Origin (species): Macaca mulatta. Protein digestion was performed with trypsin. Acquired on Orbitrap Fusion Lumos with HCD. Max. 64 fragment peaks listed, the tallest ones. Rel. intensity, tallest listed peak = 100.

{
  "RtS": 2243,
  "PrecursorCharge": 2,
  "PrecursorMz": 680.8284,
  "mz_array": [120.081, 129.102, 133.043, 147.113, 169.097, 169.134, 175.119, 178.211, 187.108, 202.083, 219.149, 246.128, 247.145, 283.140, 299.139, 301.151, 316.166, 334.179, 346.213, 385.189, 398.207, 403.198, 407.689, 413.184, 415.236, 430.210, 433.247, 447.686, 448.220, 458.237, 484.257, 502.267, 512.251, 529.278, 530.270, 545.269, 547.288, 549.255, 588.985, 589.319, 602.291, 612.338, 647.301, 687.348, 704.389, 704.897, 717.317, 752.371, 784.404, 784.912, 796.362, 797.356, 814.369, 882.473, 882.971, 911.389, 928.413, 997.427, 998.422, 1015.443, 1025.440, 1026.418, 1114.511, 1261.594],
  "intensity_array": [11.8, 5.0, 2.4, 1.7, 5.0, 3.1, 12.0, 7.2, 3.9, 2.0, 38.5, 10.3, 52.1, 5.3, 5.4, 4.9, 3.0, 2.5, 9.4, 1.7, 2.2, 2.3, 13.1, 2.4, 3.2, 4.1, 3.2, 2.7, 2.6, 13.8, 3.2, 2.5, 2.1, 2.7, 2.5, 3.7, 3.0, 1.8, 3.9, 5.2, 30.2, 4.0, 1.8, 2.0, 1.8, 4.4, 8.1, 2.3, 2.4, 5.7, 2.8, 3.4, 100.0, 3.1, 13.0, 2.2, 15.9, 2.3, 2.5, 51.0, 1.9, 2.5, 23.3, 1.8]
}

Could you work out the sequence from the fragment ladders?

Precursor m/z = 680.8284, charge = 2+, neutral mass = 1359.642 Da.

y ions read from the C-terminal end; the starting point is water plus a proton (19.018):
y1 175.119: +156.101 = R
y? 458.237: +283.118 = a mass that would fit P + W
y? 545.269: +87.032 = S
y? 602.291: +57.022 = G
y? 717.317: +115.026 = D
y? 814.369: +97.052 = P
y? 928.413: +114.044 = N
y? 1015.443: +87.030 = S
y? 1114.511: +99.068 = V
y? 1261.594: +147.083 = F
The last y ion falls 99.06 short of MH+, which corresponds to V

b ladder (N-terminus first), start = proton (1.007):
b2 247.145: +246.138 = a mass that would fit F + V
b3 346.213: +99.068 = V
b4 433.247: +87.034 = S
b5 547.288: +114.041 = N

Reading, N- to C-terminus: VFVSNPDGS(283.118 Da)R (unresolved stretches are given as masses).

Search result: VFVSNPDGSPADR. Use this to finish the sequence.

Gap 283.118 -> PAD (283.117)
Calculated mass 1359.642 Da; observed 1359.642 Da.

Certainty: 0.99
Labelled peaks: y(8) (814.369); b(2) (247.145); y(10) (1015.443); a(2) (219.149); y(6) (602.291); y(11) (1114.511); y(9) (928.413); y(4) (458.237); y(8)^2 (407.689); y(1) (175.119); imm(F) (120.081); b(3) (346.213); y(7) (717.317); int VSN-H2O (283.140); int PA (169.097); int VSN (301.151); int VS (187.108); y(5) (545.269); b(4) (433.247); b(4)-H2O (415.236); b(5) (547.288); int FVS-H2O (316.166); y(8)-H2O (796.362); b(5)-H2O (529.278); int FVSN (448.220); y(10)-NH3 (998.422); int FVS (334.179); y(10)-H2O (997.427); y(9)-NH3 (911.389); int VSNP (398.207); int SN (202.083); y(12) (1261.594)